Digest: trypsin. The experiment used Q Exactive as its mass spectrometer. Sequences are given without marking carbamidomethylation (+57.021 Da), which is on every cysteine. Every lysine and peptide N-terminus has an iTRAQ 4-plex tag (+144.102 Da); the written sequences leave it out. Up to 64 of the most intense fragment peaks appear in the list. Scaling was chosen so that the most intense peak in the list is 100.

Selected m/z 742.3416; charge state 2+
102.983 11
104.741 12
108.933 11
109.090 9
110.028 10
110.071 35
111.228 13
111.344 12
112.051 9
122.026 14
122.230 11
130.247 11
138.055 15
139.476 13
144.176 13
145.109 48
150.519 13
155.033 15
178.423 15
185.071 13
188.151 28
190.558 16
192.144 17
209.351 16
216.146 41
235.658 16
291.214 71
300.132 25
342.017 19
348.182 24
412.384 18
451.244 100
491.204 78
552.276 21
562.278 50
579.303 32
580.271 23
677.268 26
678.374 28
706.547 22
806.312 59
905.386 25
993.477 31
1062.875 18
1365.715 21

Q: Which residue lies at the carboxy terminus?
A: K, that is, lysine.

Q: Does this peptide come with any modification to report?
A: No modifications to list.

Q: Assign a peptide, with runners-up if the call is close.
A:
#1 ACDGEEVQCK (0.99)

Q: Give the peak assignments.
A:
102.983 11 ?
104.741 12 ?
108.933 11 ?
109.090 9 ?
110.028 10 ?
110.071 35 ?
111.228 13 ?
111.344 12 ?
112.051 9 ?
122.026 14 ?
122.230 11 ?
130.247 11 ?
138.055 15 ?
139.476 13 ?
144.176 13 ?
145.109 48 cleaved tag
150.519 13 ?
155.033 15 ?
178.423 15 ?
185.071 13 ?
188.151 28 a1
190.558 16 ?
192.144 17 ?
209.351 16 ?
216.146 41 b1
235.658 16 ?
291.214 71 y1
300.132 25 ?
342.017 19 ?
348.182 24 a2
412.384 18 ?
451.244 100 y2
491.204 78 b3
552.276 21 ?
562.278 50 y3-17
579.303 32 y3
580.271 23 ?
677.268 26 b5
678.374 28 y4
706.547 22 ?
806.312 59 b6
905.386 25 b7
993.477 31 y7
1062.875 18 ?
1365.715 21 ?

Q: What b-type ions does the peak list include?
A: b1, b3, b5, b6 and b7.

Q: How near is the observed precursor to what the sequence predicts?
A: Error in ppm: 0.0 (calculated m/z 742.3416).

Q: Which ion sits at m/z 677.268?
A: m/z 677.268 = b5; the first 5 residues (ACDGE), charge 1+.